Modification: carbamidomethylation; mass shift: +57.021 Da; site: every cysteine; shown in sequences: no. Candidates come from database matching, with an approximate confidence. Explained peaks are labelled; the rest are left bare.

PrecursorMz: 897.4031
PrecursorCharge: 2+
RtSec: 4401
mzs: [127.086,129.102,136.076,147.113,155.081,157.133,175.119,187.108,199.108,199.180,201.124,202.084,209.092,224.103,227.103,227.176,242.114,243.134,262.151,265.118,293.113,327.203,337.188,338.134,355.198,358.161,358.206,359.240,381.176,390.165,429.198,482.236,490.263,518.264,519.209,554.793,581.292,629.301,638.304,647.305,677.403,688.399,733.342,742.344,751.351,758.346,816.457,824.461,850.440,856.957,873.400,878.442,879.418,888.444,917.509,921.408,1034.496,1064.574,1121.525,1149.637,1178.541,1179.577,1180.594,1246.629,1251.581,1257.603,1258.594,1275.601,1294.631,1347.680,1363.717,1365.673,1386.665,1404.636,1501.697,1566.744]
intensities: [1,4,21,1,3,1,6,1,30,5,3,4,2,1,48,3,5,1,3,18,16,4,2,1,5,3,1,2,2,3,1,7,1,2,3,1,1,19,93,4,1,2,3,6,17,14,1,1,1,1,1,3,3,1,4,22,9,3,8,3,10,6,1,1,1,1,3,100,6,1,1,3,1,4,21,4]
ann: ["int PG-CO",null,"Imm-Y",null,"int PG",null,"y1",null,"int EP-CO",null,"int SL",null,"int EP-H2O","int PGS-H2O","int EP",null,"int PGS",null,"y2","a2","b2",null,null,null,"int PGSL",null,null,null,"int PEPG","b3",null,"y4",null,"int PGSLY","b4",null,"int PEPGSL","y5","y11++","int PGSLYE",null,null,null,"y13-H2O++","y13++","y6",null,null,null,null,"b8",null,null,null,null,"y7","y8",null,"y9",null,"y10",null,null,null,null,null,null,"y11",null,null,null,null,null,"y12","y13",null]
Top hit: YEPEPGSLYEFGYSR
Probability: 0.99
Chemical formula: C83H112N18O27; Calculated monoisotopic mass: 1792.7944 Da; Error: -1.6 ppm; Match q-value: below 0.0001; Observed mass: 1792.792 Da; Order taken from the database: Y1-E2, G12-Y13

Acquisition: Organism: Methylocystis hydrogenophila. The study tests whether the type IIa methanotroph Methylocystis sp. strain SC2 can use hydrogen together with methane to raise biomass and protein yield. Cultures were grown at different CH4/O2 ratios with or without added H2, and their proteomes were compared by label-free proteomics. Conditions of this sample: strain: SC2; material: cells. Proteolysis was carried out with trypsin. Data were collected on Q Exactive.